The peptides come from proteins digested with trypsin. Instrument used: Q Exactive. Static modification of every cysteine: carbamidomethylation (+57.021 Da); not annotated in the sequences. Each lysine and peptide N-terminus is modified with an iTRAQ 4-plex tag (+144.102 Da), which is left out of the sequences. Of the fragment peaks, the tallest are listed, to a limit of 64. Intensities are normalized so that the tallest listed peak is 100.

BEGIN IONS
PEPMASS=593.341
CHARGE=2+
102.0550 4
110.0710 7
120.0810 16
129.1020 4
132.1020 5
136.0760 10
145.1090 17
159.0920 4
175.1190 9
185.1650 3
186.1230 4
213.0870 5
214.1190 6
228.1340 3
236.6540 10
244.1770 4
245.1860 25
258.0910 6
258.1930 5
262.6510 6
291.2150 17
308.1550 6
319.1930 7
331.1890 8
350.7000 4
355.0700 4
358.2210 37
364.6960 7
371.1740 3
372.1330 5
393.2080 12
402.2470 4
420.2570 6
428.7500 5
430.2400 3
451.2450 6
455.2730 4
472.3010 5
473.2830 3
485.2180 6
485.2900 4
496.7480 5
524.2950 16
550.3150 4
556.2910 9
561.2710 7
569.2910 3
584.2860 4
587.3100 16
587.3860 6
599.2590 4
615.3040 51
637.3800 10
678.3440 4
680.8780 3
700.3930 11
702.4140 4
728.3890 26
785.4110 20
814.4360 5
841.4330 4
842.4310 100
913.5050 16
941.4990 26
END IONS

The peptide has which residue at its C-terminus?
Leucine or isoleucine, written L/I.

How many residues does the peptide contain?
Length: 10 residues.

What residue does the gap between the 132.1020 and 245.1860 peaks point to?
Spacing 113.0840 -> leucine or isoleucine (L/I), residue mass 113.0841.

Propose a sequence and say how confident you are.
VNPCIGGVIL (0.99)

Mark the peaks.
{"y1": 132.1020, "tag ion": 145.1090, "int GGV": 214.1190, "int IGG": 228.1340, "b1": 244.1770, "y2": 245.1860, "int PC": 258.0910, "b2": 358.2210, "int PCI": 371.1740, "int NPC": 372.1330, "b3": 455.2730, "int NPCI": 485.2180, "int PCIGGV": 584.2860, "a4": 587.3100, "b4": 615.3040, "a5": 700.3930, "b5": 728.3890, "b6": 785.4110, "a7": 814.4360, "b7": 842.4310, "a8": 913.5050, "b8": 941.4990}

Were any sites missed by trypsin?
No site was missed.

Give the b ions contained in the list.
b1, b2, b3, b4, b5, b6, b7 and b8.